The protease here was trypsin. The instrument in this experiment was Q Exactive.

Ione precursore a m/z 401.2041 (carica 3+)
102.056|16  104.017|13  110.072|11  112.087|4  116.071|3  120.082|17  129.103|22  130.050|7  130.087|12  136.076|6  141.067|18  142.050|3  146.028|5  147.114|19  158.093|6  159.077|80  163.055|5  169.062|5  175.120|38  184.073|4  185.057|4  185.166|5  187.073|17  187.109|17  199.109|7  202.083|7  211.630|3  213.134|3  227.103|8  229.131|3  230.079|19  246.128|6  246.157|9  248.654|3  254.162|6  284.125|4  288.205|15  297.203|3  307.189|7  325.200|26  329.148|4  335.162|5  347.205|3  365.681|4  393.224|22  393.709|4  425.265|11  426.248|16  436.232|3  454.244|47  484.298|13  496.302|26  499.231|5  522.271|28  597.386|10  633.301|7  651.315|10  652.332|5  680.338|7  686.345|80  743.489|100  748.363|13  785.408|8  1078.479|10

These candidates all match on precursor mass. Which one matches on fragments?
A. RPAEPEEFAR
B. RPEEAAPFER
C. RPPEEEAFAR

(A)
Matched b and y ions per candidate: 10 for A, 2 for B and 4 for C.

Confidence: 99%
Fragment assignments:
* 102.06 = E immonium
* 112.09 = R-NH3 immonium
* 120.08 = F immonium
* 158.09 = y1-NH3
* 175.12 = y1
* 229.13 = y2-NH3
* 246.16 = y2
* 254.16 = b2
* 297.20 = a3
* 307.19 = b3-H2O
* 325.20 = b3
* 365.68 = y6-H2O^2
* 393.22 = y3
* 426.25 = a4
* 436.23 = b4-H2O
* 454.24 = b4
* 522.27 = y4
* 633.30 = y5-H2O
* 651.32 = y5
* 680.34 = b6
* 748.36 = y6